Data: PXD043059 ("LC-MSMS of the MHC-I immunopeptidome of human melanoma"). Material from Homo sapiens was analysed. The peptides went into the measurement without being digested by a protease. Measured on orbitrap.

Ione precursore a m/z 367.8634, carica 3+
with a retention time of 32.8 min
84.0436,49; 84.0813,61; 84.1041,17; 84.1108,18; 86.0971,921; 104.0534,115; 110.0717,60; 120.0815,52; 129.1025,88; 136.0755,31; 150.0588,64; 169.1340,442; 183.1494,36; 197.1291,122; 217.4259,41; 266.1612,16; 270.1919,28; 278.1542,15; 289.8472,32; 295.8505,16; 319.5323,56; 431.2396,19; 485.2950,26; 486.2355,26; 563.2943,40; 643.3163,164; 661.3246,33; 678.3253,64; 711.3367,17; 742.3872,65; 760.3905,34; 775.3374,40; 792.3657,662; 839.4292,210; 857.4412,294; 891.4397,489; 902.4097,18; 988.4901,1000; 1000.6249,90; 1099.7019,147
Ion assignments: 84.0436: imm(E-H2O), 84.0813: imm(K-NH3), 86.0971: imm(L/I), 104.0534: imm(M), 150.0588: y1, 169.1340: PV-CO internal, 183.1494: a2, 197.1291: PV internal, 278.1542: y2, 486.2355: y8-NH3++, 563.2943: y4, 678.3253: y5, 775.3374: y6-NH3, 792.3657: y6, 891.4397: y7, 988.4901: y8
Putative IDs:
1. LPVNDREKM: confident
Modifications: none
Explained intensity: 72%
Bond coverage: 7 of 8
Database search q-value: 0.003
From protein: Phospholipase A1 member A (PLA1A, Q53H76)
Residues: 424-432
Measured neutral mass: 1100.568 Da
Order not fixed by the main ion series: R6-E7